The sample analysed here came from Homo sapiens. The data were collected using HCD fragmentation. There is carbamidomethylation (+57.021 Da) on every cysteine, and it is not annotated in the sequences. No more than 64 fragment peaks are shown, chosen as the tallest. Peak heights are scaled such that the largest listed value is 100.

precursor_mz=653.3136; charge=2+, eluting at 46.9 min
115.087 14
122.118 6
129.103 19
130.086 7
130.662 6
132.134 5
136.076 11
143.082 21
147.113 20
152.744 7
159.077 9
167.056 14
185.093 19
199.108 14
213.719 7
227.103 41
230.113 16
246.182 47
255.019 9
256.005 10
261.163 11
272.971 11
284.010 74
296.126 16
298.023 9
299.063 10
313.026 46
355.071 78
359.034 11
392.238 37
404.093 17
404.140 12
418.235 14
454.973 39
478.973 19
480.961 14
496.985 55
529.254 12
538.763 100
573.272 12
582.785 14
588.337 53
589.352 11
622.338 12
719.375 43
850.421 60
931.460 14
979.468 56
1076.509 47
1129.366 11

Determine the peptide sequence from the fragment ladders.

For the precursor at m/z 653.3136 in charge state 2+, the neutral mass is 1304.613 Da.

With water plus a proton (19.018) as the starting point, the y ladder from the C-terminus reads:
y1 147.113: +128.095 = K
y2 246.182: +99.069 = V
y4 418.235: +172.053 = maybe D + G; order not shown
y6 588.337: +170.102 = maybe A + V, or G + L/I; order not shown
y7 719.375: +131.038 = M
y8 850.421: +131.046 = M
y9 979.468: +129.047 = E
y10 1076.509: +97.041 = P
Delta (MH+ - last y): 229.11 = maybe Q + T; order not shown

b ions, from the N-terminus, starting at a proton (1.007):
b2 143.082: +142.075 = maybe A + A
b3 230.113: +87.031 = S

Together the steps give [142.075]SPEMM[170.102][172.053]VK, with each open stretch written as its mass.

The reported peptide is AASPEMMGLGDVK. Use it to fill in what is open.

The gap of 142.075 is AA, calculated 142.074.
The gap of 170.102 is GL, calculated 170.106.
The gap of 172.053 is GD, calculated 172.048.
Its calculated mass is 1304.610 Da, and the precursor gives 1304.613.

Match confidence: 0.99
Assignments: 115.09 = a2, 129.10 = y1-H2O, 130.09 = y1-NH3, 143.08 = b2, 147.11 = y1, 159.08 = internal AS, 185.09 = internal SP, 199.11 = internal PE-CO, 227.10 = internal PE, 230.11 = b3, 246.18 = y2, 418.24 = y4, 538.76 = y10^2, 573.27 = y11-H2O^2, 588.34 = y6, 719.38 = y7, 850.42 = y8, 979.47 = y9, 1076.51 = y10